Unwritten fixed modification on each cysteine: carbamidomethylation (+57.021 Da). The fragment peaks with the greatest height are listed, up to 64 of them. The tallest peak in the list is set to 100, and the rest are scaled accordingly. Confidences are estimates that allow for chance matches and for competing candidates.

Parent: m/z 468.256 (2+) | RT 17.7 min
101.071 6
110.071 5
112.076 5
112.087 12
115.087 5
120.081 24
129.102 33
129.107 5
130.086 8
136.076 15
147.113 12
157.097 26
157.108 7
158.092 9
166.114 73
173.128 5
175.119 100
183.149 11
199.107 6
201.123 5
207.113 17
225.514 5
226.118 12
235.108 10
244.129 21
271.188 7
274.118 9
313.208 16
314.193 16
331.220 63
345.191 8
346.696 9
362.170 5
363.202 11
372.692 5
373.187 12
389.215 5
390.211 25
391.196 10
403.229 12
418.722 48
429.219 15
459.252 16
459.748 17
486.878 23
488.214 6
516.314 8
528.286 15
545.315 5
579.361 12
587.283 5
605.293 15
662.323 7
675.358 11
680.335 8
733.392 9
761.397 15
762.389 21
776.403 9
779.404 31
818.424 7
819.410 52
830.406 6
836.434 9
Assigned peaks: 175.119 is y1, 331.220 is y2, 545.315 is y4, 346.696 is y5^2, 390.211 is y6^2, 836.434 is y7, 418.722 is y7^2, 157.097 is b2, 244.129 is b3, 391.196 is b4, 605.293 is b6, 761.397 is b7, 157.108 is y1-H2O, 158.092 is y1-NH3, 313.208 is y2-H2O, 314.193 is y2-NH3, 429.219 is y3-NH3, 528.286 is y4-NH3, 675.358 is y5-NH3, 762.389 is y6-NH3, 818.424 is y7-H2O, 819.410 is y7-NH3, 226.118 is b3-H2O, 373.187 is b4-H2O, 587.283 is b6-H2O, 129.102 is a2, 363.202 is a4, 459.252 is p-H2O^2, 207.113 is int SF-CO, 235.108 is int SF, 362.170 is int FVD, 112.087 is immonium R-NH3, 120.081 is immonium F
Sequences that fit:
1) VGSFVDRR (0.99)
PTMs: none
Theoretical neutral mass: 934.4985 Da
Intensity explained: 66%
Bond coverage: 6 of 7
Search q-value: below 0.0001
Neutral mass: 934.497 Da
Order taken from the database: V5-D6

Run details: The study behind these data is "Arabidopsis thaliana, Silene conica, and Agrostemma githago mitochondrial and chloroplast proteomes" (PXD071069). The study asks how loss of mitochondrial tRNA and ribosomal protein genes has reshaped the mitochondrial translation machinery, by comparing proteomes of purified mitochondria, purified chloroplasts and total leaf tissue across flowering plants with different mitochondrial gene content. Two biological replicates were taken per species and sample type. This subset holds the Arabidopsis thaliana purified chloroplast replicates. The sample: organism: Arabidopsis thaliana; strain: Col-0; material: purified chloroplasts from rosette leaves; time: about 9 weeks after sowing; medium: potting mix, short day (10 h light); extract: PreOmics iST lysis, S-trap tryptic digest. Proteins were cut into peptides with trypsin. Acquisition details: instrument Q Exactive HF, fragmentation HCD.